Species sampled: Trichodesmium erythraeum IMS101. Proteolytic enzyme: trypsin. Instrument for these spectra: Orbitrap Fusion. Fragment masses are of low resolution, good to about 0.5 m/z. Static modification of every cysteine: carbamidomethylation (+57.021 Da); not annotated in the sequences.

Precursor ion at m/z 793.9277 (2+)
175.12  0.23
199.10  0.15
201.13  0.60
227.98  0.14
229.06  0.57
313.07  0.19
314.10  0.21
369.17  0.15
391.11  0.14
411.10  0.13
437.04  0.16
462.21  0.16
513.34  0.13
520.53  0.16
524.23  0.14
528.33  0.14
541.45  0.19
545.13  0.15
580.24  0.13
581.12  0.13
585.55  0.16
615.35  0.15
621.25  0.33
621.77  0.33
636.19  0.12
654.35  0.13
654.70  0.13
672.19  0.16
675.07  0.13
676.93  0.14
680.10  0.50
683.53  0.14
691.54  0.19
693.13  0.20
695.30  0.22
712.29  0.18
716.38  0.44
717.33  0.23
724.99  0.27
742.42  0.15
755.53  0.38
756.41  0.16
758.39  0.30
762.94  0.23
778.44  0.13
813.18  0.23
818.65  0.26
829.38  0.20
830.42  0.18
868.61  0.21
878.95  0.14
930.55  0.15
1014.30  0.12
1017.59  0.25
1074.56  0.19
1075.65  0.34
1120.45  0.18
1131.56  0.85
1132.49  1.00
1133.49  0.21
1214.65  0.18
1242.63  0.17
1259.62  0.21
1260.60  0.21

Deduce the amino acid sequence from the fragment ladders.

Neutral mass 1585.841 Da (precursor m/z 793.9277, 2+).

The y ladder begins at 19.018 (water plus a proton) and is read from the C-terminus:
y1 175.12: +156.10 = R
y? 615.35: +440.23 = unidentified residues
y? 716.38: +101.03 = T
y? 829.38: +113.00 = L/I
y? 930.55: +101.17 = T
y? 1017.59: +87.04 = S
y? 1074.56: +56.97 = G
y? 1131.56: +57.00 = G
y? 1259.62: +128.06 = K/Q
Gap from the last y ion to MH+: 327.23 = unidentified residues

b ladder from the N-terminus, baseline proton = 1.007:
b2 229.06: +228.05 = a gap consistent with D + L/I, or E + V, or M + P, or N + N
b? 513.34: +284.28 = a gap consistent with F + H, or H + M(+15.99), or K/Q + R
b? 758.39: +245.05 = a gap consistent with M + N

Between the cleavages of b 229.06 and y 1259.62, by the precursor mass: 99.18 = V

Combined: [228.05 Da]V(K/Q)GGSTLT[440.23 Da]R. These steps give only the mass of each gap. I and L are not distinguished.

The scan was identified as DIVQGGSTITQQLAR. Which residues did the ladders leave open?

DI weighs 228.111, for the gap of 228.05.
QQLA weighs 440.238, for the gap of 440.23.
Whole peptide: calculated 1585.842 Da, measured 1585.841.

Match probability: 99%
Interpreted peaks: 175.12 -> y1; 615.35 -> y5; 716.38 -> y6; 829.38 -> y7; 930.55 -> y8; 1017.59 -> y9; 1074.56 -> y10; 1131.56 -> y11; 1259.62 -> y12; 680.10 -> y13^2+; 229.06 -> b2; 513.34 -> b5; 758.39 -> b8; 1242.63 -> y12-17; 201.13 -> a2; 717.33 -> y6 M+1; 1260.60 -> y12 M+1